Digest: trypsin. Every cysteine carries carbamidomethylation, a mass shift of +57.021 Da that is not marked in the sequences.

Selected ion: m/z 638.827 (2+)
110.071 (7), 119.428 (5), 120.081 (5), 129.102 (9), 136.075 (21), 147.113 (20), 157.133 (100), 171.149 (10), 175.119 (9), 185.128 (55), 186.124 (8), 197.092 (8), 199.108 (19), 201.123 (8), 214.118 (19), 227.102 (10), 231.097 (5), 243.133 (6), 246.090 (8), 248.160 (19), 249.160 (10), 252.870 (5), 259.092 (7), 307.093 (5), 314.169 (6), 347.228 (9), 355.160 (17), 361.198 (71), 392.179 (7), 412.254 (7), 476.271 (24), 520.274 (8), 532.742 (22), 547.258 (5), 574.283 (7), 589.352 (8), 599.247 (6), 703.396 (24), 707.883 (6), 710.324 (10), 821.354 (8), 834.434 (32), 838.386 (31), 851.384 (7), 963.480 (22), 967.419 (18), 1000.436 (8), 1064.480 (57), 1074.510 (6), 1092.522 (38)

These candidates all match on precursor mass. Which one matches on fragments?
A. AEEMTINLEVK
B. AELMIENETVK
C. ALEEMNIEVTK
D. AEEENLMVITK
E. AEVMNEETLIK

ALEEMNIEVTK, option C.

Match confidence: secure, 99%
Identified fragments:
157.13	a2
185.13	b2
1092.52	y9
834.43	y7
476.27	y4
703.40	y6
963.48	y8
147.11	y1
248.16	y2
347.23	y3
129.10	y1-H2O
246.09	internal MN
589.35	y5
201.12	internal VT
259.09	internal EE
1074.51	y9-H2O
314.17	b3
243.13	internal LE
231.10	internal EE-CO